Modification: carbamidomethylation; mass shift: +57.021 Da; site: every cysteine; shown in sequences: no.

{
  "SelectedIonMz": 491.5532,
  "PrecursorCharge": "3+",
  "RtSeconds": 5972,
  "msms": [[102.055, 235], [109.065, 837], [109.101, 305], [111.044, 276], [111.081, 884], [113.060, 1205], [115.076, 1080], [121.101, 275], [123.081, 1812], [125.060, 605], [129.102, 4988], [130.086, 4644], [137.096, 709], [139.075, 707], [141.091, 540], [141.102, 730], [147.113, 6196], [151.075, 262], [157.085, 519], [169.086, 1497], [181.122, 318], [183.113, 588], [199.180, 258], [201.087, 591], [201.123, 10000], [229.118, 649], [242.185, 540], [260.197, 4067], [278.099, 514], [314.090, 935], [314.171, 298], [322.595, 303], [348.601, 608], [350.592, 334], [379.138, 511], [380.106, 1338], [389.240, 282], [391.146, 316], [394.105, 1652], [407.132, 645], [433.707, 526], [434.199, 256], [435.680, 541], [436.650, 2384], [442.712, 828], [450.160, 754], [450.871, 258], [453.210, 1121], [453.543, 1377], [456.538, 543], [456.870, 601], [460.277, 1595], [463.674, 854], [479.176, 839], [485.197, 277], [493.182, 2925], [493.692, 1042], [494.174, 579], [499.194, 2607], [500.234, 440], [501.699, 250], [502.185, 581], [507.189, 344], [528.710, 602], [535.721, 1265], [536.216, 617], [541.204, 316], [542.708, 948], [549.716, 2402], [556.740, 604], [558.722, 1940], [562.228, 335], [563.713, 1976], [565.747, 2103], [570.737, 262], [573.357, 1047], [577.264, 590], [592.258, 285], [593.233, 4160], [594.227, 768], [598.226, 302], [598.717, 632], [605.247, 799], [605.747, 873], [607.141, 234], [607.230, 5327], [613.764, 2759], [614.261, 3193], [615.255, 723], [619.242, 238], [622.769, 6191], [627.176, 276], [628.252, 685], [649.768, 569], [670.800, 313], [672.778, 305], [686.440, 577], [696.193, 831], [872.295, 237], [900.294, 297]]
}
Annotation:
102.055 → immonium E
129.102 → y1-H2O
130.086 → y1-NH3
147.113 → y1
201.123 → a2
229.118 → b2
242.185 → y2-H2O
260.197 → y2
314.171 → int IAE
389.240 → y3
453.210 → y11+++
453.543 → y11+++ M+1
460.277 → y4
500.234 → y8++
556.740 → y9-H2O++
565.747 → y9++
573.357 → y5
613.764 → y10-H2O++
614.261 → y10-NH3++
622.769 → y10++
627.176 → b5
670.800 → y11-NH3++
686.440 → y6
872.295 → a7
900.294 → b7
Rank 1: DLNMDCIIAEIK and a calcium ion in place of two protons (+37.947 Da), position not fixed by the fragments [90%]
Observed mass: 1471.638 Da

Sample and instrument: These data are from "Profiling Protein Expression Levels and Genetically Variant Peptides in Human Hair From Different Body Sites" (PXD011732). organism=Homo sapiens. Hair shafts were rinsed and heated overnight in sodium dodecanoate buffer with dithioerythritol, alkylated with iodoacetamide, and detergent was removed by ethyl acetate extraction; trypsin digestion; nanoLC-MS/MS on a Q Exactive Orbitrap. Peptides were generated by digestion with trypsin. Fragment spectra were generated by HCD and measured on Q Exactive.